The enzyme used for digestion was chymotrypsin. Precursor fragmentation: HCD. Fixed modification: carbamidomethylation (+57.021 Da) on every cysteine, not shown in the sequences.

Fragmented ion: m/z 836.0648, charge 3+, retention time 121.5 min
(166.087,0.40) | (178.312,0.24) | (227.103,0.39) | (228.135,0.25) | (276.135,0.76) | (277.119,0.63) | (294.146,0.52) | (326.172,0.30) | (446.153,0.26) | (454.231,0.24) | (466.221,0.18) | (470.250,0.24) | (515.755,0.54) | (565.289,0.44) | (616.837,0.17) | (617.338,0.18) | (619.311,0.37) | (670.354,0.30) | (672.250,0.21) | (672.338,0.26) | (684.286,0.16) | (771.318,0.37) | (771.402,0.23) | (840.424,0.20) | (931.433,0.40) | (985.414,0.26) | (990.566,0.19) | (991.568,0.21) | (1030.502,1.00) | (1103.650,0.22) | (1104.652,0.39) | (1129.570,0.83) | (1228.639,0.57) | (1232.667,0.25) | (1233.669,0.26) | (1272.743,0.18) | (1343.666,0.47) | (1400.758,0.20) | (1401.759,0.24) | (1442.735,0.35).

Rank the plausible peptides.
1) SRTPEVTCVVVDVSQDDPEVQF	0.99

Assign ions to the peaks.
166.087 (y1+); 227.103 (int(PE)); 228.135 (int(VQ)); 276.135 (y2-H2O+); 277.119 (y2-NH3+); 294.146 (y2+); 326.172 (int(PEV)); 446.153 (int(SQDD)); 454.231 (int(PEVQ)); 466.221 (b8++); 515.755 (b9++); 565.289 (b10++); 619.311 (y5+); 670.354 (b6+); 672.338 (b12++); 771.402 (b7+); 931.433 (b8+); 1030.502 (b9+); 1129.570 (b10+); 1228.639 (b11+); 1343.666 (b12+); 1442.735 (b13+)

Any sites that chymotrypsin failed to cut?
None.

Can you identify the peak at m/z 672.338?
That peak, m/z 672.338, is b12++: the first 12 residues (SRTPEVTCVVVD), charge 2+.